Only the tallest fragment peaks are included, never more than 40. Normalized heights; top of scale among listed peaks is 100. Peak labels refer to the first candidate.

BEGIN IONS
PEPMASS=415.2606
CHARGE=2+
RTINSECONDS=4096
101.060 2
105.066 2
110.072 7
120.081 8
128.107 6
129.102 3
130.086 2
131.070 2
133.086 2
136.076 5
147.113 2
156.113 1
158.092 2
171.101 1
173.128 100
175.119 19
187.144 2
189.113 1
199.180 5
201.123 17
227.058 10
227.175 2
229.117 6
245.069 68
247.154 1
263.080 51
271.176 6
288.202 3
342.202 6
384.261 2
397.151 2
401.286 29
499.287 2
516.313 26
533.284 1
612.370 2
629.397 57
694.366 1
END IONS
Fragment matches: 175.119 (y1 +R) | 288.202 (y2 +L) | 401.286 (y3 +L) | 516.313 (y4 +D) | 629.397 (y5 +I) | 201.123 (b2 +SI) | 158.092 (y1-NH3) | 271.176 (y2-NH3) | 384.261 (y3-NH3) | 499.287 (y4-NH3) | 612.370 (y5-NH3) | 173.128 (a2) | 199.180 (internal II-CO) | 227.175 (internal II) | 229.117 (internal ID) | 342.202 (internal IID)
Top candidate: SIIDLLR, probability 0.99
Modifications: none | Error: -0.3 ppm | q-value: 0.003

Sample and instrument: The material is from Drosophila melanogaster. Proteins were cut into peptides with trypsin. Fragmentation was carried out by HCD, with Q Exactive as the instrument.